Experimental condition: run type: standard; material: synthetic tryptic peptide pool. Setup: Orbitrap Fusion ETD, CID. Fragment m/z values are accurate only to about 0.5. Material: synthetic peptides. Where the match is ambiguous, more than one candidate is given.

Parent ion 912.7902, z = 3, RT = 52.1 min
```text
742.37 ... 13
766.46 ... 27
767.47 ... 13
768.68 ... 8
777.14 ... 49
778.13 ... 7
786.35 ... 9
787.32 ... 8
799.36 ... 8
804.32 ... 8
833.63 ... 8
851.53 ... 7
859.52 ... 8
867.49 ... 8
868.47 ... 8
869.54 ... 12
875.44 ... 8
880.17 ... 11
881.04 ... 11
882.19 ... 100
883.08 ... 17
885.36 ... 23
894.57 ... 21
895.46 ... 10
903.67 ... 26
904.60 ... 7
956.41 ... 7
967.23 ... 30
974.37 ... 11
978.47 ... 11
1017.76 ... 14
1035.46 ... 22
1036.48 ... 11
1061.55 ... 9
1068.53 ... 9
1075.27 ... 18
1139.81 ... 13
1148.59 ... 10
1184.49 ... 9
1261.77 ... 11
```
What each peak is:
766.46 → y6
978.47 → y8 +PD
1035.46 → y9 +G
1148.59 → y10 +L
777.14 → y14 2+
833.63 → y15 2+ +L
882.19 → y16 2+ +P
967.23 → y18 2+ +VA
1017.76 → y19 2+ +T
1075.27 → y20 2+ +D
1139.81 → y21 2+ +E
804.32 → b7
974.37 → b9 +VA
1184.49 → b11 +PL
851.53 → b16 2+
885.36 → b8-H2O
956.41 → b9-H2O
875.44 → a8
1261.77 → y23 2+ or y11
767.47 → y6 isotope
1036.48 → y9 isotope
Top candidate: VDDEEDTVAPLPGHLLGPDPYALFR
Est. probability: 0.99
Precursor mass error: +1.6 ppm; Intensity explained: 66%; Backbone bonds with an ion: 11 of 24; Neutral mass: 2735.349 Da; Residues the ladder does not order: V1-E4, V8-A9, P12-L15, P18-D19, P20-R25